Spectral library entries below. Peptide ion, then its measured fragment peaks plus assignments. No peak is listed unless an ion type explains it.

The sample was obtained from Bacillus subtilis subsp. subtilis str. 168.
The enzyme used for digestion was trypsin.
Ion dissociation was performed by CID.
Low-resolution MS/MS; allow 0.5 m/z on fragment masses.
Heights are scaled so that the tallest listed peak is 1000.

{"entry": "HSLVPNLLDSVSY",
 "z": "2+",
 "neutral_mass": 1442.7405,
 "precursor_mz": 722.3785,
 "mz_array": [269.08, 338.23, 409.28, 437.27, 529.84, 538.83, 570.15, 588.31, 631.84, 665.44, 683.47, 713.27, 761.48, 874.54, 989.62, 1007.57, 1058.65, 1076.63, 1106.67, 1175.68, 1262.78],
 "intensity_array": [224, 42, 55, 677, 175, 153, 148, 187, 1000, 62, 133, 240, 282, 354, 207, 757, 233, 99, 41, 909, 55],
 "ion": ["y2", "b3", "a4", "b4", "b10-18^2+", "b10^2+", "y5", "b11^2+", "b12^2+", "y6-18", "y6", "p-18^2+", "b7", "b8", "b9", "y9", "b10-18", "b10", "y10", "b11", "b12"]}
P(correct): 0.99

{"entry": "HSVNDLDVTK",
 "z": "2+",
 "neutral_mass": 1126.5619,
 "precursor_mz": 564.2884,
 "mz_array": [225.05, 248.12, 347.19, 535.37, 553.24, 555.26, 575.31, 763.41, 781.36, 804.42, 862.41, 880.44, 881.49, 903.49, 904.56, 981.63, 990.54, 991.52],
 "intensity_array": [49, 30, 77, 24, 82, 1000, 83, 28, 99, 59, 29, 49, 12, 130, 13, 41, 140, 15],
 "ion": ["b2", "y2", "y3", "b5-18", "b5", "p-18^2+", "y5", "b7-18", "b7", "y7", "b8-18", "b8", "b8 iso1", "y8", "y8 iso1", "b9", "y9", "y9 iso1"]}
P(correct): 0.99